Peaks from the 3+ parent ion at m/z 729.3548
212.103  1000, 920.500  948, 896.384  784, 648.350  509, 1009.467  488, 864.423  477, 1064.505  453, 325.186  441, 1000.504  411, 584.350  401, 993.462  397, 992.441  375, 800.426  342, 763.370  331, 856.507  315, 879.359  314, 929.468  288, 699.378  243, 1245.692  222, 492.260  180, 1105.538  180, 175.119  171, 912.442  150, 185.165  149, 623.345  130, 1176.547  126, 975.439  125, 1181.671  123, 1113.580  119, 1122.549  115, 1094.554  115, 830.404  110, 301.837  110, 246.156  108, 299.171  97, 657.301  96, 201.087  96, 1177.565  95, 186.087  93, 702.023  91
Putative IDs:
- QGLNNFAEILAETDGVM[+15.9949]VAR and a sodium ion in place of a proton (+21.982 Da), position not fixed by the fragments (good, 90%)
Organism: Sordaria macrospora | Neutral mass: 2185.043 Da
Fragment annotation: 175.12 y1 | 246.16 y2 | 492.26 y4 | 648.35 y6 | 763.37 y7 | 864.42 y8 | 993.46 y9 | 1064.51 y10 | 830.40 y15^2 | 186.09 b2 | 299.17 b3 | 896.38 b8 | 1009.47 b9 | 1122.55 b10 | 584.35 y6-CH4SO | 699.38 y7-CH4SO | 800.43 y8-CH4SO | 929.47 y9-CH4SO | 1000.50 y10-CH4SO | 657.30 b6-NH3 | 879.36 b8-NH3 | 992.44 b9-NH3 | 1105.54 b10-NH3 | 1094.55 a10 | 201.09 int AE

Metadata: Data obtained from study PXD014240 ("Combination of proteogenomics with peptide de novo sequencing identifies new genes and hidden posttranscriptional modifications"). The sample was prepared from Sordaria macrospora. Sample conditions: strain: R19027 (wild type); genotype: wild type; genome: PRJNA391581; material: mycelium; time: 7 days; medium: BMM liquid medium; method: trypsin digestion, pH 8. The protease used was trypsin.